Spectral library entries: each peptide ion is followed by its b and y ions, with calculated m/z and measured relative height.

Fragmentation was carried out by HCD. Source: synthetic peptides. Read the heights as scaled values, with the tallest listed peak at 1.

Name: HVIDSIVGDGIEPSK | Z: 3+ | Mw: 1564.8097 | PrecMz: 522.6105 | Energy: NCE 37
993.500	0.026 (b10)
901.463	0.090 (y9)
802.394	0.546 (y8)
764.430	0.022 (b7)
745.373	0.132 (y7)
665.362	0.271 (b6)
665.348	0.271 (y13^2)
630.346	0.240 (y6)
573.324	0.028 (y5)
552.278	0.545 (b5)
465.246	0.208 (b4)
460.240	0.156 (y4)
350.219	0.133 (b3)
333.184	0.061 (b6^2)
331.198	1.000 (y3)
237.135	0.491 (b2)
234.145	0.169 (y2)
147.113	0.131 (y1)

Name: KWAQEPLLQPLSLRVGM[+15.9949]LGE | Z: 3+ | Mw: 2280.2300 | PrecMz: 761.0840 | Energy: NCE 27
1187.645	1.000 (y11)
1094.599	0.436 (b9)
1090.593	0.086 (y10)
1067.596	0.118 (b19^2)
1039.085	0.151 (b18^2)
982.543	0.253 (b17^2)
977.508	0.396 (y9)
966.541	0.404 (b8)
890.476	0.131 (y8)
880.515	0.096 (b15^2)
853.457	0.729 (b7)
830.980	0.149 (b14^2)
777.392	0.147 (y7)
643.320	0.281 (b5)
621.291	0.097 (y6)
596.330	0.088 (b10^2)
594.326	0.875 (y11^2)
547.803	0.145 (b9^2)
483.774	0.144 (b8^2)
427.232	0.113 (b7^2)
370.690	0.069 (b6^2)
318.166	0.109 (y3)
205.082	0.287 (y2)
148.060	0.547 (y1)

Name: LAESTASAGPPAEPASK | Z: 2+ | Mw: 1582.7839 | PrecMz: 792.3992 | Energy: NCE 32
1437.686	0.008 (b16)
1399.670	0.020 (y15)
1270.627	0.079 (y14)
1183.595	0.085 (y13)
1082.548	0.224 (y12)
1011.511	0.382 (y11)
924.479	0.251 (y10)
853.441	0.668 (y9)
796.420	0.704 (y8)
788.378	0.017 (b9)
699.367	0.126 (y7)
660.320	0.019 (b7)
602.314	0.030 (y6)
573.288	0.026 (b6)
531.277	0.096 (y5)
502.251	0.029 (b5)
427.224	0.020 (y9^2)
402.235	1.000 (y4)
401.203	0.051 (b4)
398.714	0.020 (y8^2)
314.171	0.142 (b3)
305.182	0.036 (y3)
234.145	0.136 (y2)
185.128	0.329 (b2)
147.113	0.028 (y1)

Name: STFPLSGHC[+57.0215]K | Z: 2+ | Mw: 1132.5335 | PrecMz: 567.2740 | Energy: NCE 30
945.461	0.144 (y8)
827.405	0.004 (b8)
798.393	1.000 (y7)
701.340	0.167 (y6)
588.256	0.227 (y5)
501.224	0.063 (y4)
473.234	0.321 (y8^2)
444.202	0.034 (y3)
433.208	0.005 (b4)
399.700	0.526 (y7^2)
351.174	0.017 (y6^2)
336.155	0.015 (b3)
307.143	0.067 (y2)
189.087	0.107 (b2)
147.113	0.021 (y1)

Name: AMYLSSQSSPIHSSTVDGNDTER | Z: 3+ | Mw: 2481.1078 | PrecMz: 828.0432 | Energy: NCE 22
1180.508	0.046 (y11)
1140.522	0.311 (y21^2)
1093.476	0.035 (y10)
1058.991	0.345 (y20^2)
1006.444	0.058 (y9)
1002.449	1.000 (y19^2)
958.933	0.483 (y18^2)
915.417	0.153 (y17^2)
905.396	0.067 (y8)
896.415	0.043 (b17^2)
868.387	0.052 (b8)
851.387	0.422 (y16^2)
807.871	0.236 (y15^2)
806.328	0.130 (y7)
781.355	0.057 (b7)
764.355	0.365 (y14^2)
738.843	0.028 (b14^2)
695.327	0.024 (b13^2)
691.301	0.091 (y6)
659.287	0.073 (y12^2)
634.279	0.026 (y5)
566.264	0.082 (b5)
479.232	0.171 (b4)
405.209	0.036 (y3)
366.148	0.635 (b3)
203.085	0.241 (b2)
175.119	0.031 (y1)